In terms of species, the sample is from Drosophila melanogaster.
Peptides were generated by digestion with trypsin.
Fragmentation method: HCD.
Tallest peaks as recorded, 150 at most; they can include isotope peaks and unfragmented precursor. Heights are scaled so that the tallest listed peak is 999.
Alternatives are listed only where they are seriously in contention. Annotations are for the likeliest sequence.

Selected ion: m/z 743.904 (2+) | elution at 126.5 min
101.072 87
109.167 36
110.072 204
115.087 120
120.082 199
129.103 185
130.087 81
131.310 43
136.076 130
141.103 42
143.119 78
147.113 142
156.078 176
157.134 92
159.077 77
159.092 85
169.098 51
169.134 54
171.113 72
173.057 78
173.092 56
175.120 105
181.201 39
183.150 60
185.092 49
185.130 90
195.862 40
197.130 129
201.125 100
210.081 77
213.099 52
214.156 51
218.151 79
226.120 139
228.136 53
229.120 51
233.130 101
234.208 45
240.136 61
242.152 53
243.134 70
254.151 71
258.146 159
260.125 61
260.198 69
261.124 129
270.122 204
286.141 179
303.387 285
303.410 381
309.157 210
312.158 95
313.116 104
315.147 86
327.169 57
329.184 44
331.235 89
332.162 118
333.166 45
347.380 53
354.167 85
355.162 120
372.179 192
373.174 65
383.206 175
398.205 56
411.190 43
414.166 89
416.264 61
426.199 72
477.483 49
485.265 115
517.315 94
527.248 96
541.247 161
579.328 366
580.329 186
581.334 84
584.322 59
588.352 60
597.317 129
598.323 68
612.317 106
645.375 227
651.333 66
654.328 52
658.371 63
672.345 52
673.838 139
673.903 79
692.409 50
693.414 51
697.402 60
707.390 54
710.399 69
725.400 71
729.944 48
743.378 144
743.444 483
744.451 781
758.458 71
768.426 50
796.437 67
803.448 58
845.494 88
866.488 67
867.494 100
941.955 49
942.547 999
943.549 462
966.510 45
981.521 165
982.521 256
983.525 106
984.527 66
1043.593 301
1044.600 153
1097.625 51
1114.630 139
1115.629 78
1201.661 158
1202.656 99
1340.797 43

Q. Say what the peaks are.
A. 147.113 y1 +K, 218.151 y2 +A, 331.235 y3 +L, 517.315 y4 +W, 588.352 y5 +A, 645.375 y6 +G, 758.458 y7 +I, 845.494 y8 +S, 942.547 y9 +P, 1043.593 y10 +T, 1114.630 y11 +A, 1201.661 y12 +S, 173.057 b2 +DG, 286.141 b3 +L, 373.174 b4 +S, 129.103 y1-H2O, 130.087 y1-NH3, 201.125 y2-NH3, 355.162 b4-H2O, 426.199 b5-H2O, 527.248 b6-H2O, 258.146 a3, 242.152 internal IGA, 260.125 internal SAT, 315.147 internal GAW, 329.184 internal GLSA, 612.317 internal PSIGAW, 159.092 imm(W), 943.549 y9+i, 1044.600 y10+i, 1115.629 y11+i, 1202.656 y12+i

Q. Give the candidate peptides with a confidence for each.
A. DGLSATPSIGAWLAK
Match probability: 99%
Could also be: n/a

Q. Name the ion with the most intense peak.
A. You are looking at y9 at m/z 942.547, which corresponds to the last 9 residues (PSIGAWLAK), charge 1+.

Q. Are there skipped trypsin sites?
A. None present.

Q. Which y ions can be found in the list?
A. y1, y2, y3, y4, y5, y6, y7, y8, y9, y10, y11 and y12.

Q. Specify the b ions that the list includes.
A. b2, b3 and b4.